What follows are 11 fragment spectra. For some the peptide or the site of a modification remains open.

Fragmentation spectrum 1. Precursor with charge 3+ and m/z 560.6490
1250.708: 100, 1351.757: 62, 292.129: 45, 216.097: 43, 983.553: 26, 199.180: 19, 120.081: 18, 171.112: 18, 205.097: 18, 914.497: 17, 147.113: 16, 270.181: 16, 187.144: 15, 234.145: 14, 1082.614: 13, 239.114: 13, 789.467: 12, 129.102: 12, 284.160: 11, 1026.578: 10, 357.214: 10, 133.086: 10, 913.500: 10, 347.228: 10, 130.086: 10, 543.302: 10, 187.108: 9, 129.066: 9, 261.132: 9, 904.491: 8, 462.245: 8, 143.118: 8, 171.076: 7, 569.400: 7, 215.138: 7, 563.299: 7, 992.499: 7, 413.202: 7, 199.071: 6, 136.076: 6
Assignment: TNITPAVH[+57.0215]IITDLSK
Confidence: probable, 90%
Theoretical neutral mass: 1678.9254 Da
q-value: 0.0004
Neutral mass: 1678.925 Da
Fragment annotation:
1250.708  y(11)
1351.757  y(12)
216.097  b(2)
983.553  y(8)
171.112  internal AV
147.113  y(1)
187.144  internal IT-CO
234.145  y(2)
1082.614  y(9)
789.467  y(7)
129.102  y(1)-H2O
347.228  y(3)
130.086  y(1)-NH3
462.245  internal PAVH[+57.0215]
143.118  internal AV-CO
215.138  internal IT
563.299  y(5)
413.202  b(4)-NH3
199.071  b(2)-NH3

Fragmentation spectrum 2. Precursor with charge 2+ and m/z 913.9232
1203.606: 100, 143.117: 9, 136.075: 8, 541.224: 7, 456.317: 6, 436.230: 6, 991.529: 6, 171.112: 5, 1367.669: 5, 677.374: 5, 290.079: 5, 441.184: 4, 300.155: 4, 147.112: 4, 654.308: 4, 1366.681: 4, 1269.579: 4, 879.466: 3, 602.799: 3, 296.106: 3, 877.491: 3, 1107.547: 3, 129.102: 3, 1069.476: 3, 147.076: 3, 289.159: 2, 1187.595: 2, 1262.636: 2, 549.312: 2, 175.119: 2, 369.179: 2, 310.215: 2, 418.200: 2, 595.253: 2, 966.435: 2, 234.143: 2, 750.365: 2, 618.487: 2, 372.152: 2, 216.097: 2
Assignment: unidentified
Neutral mass: 1825.832 Da

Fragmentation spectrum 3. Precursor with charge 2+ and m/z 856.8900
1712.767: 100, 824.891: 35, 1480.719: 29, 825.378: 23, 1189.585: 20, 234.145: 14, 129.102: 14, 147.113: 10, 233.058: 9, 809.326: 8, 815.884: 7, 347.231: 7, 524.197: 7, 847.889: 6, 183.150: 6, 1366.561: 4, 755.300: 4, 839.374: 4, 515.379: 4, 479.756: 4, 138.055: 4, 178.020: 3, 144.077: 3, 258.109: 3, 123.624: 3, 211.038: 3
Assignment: [+27.9949]-GM[+15.9949]PGHGVEWNEQISK
Confidence: possible, 40%
Neutral mass: 1711.765 Da
Fragment annotation:
1712.767  precursor
824.891  precursor-CH4SO++
1480.719  y(13)
1189.585  y(10)
234.145  y(2)
129.102  y(1)-H2O
147.113  y(1)
233.058  b(2)
809.326  b(8)
347.231  y(3)
524.197  b(5)
847.889  precursor-H2O++

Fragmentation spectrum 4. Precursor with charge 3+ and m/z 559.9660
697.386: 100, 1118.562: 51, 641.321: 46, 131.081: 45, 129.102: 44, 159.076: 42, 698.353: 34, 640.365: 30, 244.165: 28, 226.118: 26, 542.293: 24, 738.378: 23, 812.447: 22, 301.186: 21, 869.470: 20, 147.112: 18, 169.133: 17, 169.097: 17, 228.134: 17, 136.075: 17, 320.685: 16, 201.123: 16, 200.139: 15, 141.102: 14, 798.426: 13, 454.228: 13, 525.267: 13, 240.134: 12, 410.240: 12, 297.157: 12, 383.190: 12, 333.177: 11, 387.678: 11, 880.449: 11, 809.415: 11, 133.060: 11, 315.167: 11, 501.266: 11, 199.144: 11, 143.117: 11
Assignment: SAEKPQPAAAPVE[+57.0215]TPK
Confidence: unlikely, 35%
Neutral mass: 1676.876 Da
Fragment annotation:
641.321  b(6)
131.081  a(2)
129.102  y(1)-H2O
159.076  b(2)
244.165  y(2)
738.378  b(7)
869.470  y(8)
147.112  y(1)
798.426  y(7)
454.228  internal APVE[+57.0215]
240.134  internal PAA
297.157  internal QPA
383.190  internal PVE[+57.0215]
880.449  b(9)
809.415  b(8)

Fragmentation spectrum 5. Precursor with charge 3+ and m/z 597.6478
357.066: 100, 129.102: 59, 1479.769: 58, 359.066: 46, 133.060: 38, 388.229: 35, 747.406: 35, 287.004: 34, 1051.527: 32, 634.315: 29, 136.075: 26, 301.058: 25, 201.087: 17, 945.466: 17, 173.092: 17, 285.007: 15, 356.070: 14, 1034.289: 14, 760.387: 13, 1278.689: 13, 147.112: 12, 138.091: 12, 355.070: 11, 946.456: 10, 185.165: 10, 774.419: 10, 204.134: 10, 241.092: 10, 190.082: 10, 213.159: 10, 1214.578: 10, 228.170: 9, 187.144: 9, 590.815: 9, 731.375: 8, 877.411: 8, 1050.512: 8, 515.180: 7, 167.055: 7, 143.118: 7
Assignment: KYNEVLVGQNE[+57.0215]ELAK
Confidence: unlikely, 20%
Alternatives: KYNEVLVGQNEE[+57.0215]LAK [unlikely, 20%]
The peaks do not settle the modification site.
Neutral mass: 1789.922 Da
Fragment annotation (top candidate):
129.102  y(1)-H2O
747.406  b(6)
634.315  b(5)
136.075  immonium Y
945.466  y(8)
760.387  y(6)
147.112  y(1)

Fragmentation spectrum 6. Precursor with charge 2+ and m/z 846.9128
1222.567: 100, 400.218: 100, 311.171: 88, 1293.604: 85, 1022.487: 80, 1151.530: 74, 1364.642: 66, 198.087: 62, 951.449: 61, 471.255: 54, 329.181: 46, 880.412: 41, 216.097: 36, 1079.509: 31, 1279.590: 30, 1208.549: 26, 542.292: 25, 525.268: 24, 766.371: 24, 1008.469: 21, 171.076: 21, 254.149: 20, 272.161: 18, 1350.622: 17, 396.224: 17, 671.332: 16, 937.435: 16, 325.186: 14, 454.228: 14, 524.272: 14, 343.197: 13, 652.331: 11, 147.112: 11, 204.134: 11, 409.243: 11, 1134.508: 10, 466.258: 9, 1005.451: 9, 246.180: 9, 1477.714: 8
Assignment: [+57.0215]-ASLAAAEAANNQDYVK
Confidence: likely, 70%
Neutral mass: 1691.811 Da
Fragment annotation:
1222.567  y(11)
400.218  b(4)
311.171  b(3)-H2O
1293.604  y(12)
1022.487  y(9)
1151.530  y(10)
1364.642  y(13)
198.087  b(2)-H2O
951.449  y(8)
471.255  b(5)
329.181  b(3)
880.412  y(7)
216.097  b(2)
542.292  b(6)
766.371  y(6)
254.149  internal SLA-H2O
272.161  internal SLA
671.332  b(7)
524.272  y(4)
343.197  internal SLAA
652.331  y(5)
147.112  y(1)
409.243  y(3)
1134.508  y(10)-NH3
246.180  y(2)
1477.714  y(14)

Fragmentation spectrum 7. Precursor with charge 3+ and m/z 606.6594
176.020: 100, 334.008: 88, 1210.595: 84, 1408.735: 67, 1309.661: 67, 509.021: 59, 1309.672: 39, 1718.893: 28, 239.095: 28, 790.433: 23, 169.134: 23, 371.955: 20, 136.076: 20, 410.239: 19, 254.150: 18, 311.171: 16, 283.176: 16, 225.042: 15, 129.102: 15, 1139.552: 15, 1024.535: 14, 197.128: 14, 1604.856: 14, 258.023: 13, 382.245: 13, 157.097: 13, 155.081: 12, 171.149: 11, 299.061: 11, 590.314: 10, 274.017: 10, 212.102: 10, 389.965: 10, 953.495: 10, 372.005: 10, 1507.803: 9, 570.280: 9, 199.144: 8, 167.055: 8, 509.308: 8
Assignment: VGGPVVVADAYSLKEE[+57.0215]K
Confidence: unlikely, 35%
Alternatives: VGGPVVVADAYSLKE[+57.0215]EK [unlikely, 35%]; VGGPVVVADAYSLK[+57.0215]EEK [unlikely, 5%]
The peaks do not settle the modification site.
Neutral mass: 1816.956 Da
Fragment annotation (top candidate):
1210.595  y(10)
1408.735  y(12)
1309.661  y(11)
1718.893  y(16)
790.433  y(6)
169.134  internal PV-CO
136.076  immonium Y
410.239  b(5)
254.150  internal GPV
311.171  b(4)
283.176  a(4)
129.102  a(2)
1139.552  y(9)
1024.535  y(8)
197.128  internal PV
1604.856  y(14)
382.245  a(5)
157.097  b(2)
155.081  internal GP
171.149  internal VV-CO
590.314  y(4)
212.102  internal GGP
953.495  y(7)
1507.803  y(13)
570.280  y(9)++
199.144  internal VV
509.308  b(6)

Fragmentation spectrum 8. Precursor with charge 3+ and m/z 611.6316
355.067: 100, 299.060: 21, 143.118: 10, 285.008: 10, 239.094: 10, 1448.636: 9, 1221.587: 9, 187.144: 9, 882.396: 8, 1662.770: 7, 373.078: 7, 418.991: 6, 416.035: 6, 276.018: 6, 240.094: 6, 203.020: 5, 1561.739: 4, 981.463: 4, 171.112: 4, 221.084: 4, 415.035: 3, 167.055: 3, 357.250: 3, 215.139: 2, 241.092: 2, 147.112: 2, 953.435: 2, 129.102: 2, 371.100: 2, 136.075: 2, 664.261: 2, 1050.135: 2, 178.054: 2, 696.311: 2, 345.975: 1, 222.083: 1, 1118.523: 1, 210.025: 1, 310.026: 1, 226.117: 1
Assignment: GITINTS[+27.9949]HVEYETANR
Confidence: unlikely, 30%
Alternatives: GITINT[+27.9949]SHVEYETANR [unlikely, 5%]
The peaks do not settle the modification site.
Neutral mass: 1831.873 Da
Fragment annotation (top candidate):
143.118  a(2)
1448.636  y(12)
882.396  y(7)
1662.770  y(14)
1561.739  y(13)
981.463  y(8)
171.112  b(2)
136.075  immonium Y
1118.523  y(9)

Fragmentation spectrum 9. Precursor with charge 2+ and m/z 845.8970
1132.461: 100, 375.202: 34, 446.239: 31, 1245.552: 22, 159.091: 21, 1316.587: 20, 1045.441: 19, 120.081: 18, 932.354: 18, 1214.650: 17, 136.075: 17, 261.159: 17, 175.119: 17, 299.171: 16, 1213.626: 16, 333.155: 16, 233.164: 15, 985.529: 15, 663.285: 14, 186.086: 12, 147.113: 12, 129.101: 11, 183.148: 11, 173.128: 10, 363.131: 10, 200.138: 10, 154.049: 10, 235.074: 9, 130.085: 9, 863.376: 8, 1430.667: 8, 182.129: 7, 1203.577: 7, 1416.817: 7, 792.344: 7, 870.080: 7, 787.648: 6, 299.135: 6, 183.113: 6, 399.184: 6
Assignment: IFNAISLN[-17.0265]GDNMNER
Confidence: likely, 70%
Neutral mass: 1689.779 Da
Fragment annotation:
1132.461  y(10)
375.202  b(3)
446.239  b(4)
1245.552  y(11)
1316.587  y(12)
1045.441  y(9)
120.081  immonium F
932.354  y(8)
261.159  b(2)
175.119  y(1)
299.171  internal NAI
333.155  internal FNA
233.164  a(2)
663.285  y(5)
186.086  internal NA

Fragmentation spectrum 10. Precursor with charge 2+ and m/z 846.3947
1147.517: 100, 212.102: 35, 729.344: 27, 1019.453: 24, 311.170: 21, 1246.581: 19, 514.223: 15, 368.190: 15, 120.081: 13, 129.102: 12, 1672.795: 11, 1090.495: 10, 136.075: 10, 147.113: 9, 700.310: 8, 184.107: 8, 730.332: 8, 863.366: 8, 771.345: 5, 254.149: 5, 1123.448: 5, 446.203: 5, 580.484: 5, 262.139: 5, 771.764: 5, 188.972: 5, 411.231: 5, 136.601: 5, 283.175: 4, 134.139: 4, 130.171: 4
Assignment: FSPNVGAGVYWHS[+27.9949]DK
Confidence: probable, 85%
Theoretical neutral mass: 1690.7740 Da
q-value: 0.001
Neutral mass: 1690.775 Da
Fragment annotation:
1147.517  y(10)
212.102  internal PN
729.344  y(13)++
1019.453  y(8)
311.170  internal PNV
1246.581  y(11)
514.223  y(4)
368.190  internal PNVG
120.081  immonium F
129.102  y(1)-H2O
1090.495  y(9)
136.075  immonium Y
147.113  y(1)
700.310  y(5)
184.107  internal PN-CO
863.366  y(6)
446.203  b(4)
262.139  y(2)

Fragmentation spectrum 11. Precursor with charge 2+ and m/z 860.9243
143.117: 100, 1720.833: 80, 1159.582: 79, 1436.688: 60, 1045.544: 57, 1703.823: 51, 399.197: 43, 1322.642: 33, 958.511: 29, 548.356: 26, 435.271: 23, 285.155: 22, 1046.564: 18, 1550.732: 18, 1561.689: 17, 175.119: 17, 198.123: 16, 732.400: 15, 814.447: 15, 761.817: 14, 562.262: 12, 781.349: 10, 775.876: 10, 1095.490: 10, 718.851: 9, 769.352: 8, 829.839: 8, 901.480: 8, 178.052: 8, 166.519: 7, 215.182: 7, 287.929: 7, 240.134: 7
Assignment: [+57.0215]-LNNYNSGSHEIFLR
Confidence: likely, 80%
Neutral mass: 1719.834 Da
Fragment annotation:
143.117  a(1)
1720.833  precursor
1159.582  y(10)
1436.688  y(12)
1045.544  y(9)
399.197  b(3)
1322.642  y(11)
958.511  y(8)
548.356  y(4)
435.271  y(3)
285.155  b(2)
1550.732  y(13)
175.119  y(1)
814.447  y(6)
562.262  b(4)
775.876  y(13)++
718.851  y(12)++
901.480  y(7)

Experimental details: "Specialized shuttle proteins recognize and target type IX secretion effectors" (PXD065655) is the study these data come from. The sample material stems from Flavobacterium johnsoniae. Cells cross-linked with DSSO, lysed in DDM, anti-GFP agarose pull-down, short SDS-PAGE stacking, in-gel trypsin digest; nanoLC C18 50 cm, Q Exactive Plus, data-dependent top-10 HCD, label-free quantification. The proteins had been digested by trypsin. The experiment used Q Exactive Plus as its mass spectrometer. Fragment peaks have been charge-reduced to 1+ wherever their charge could be determined.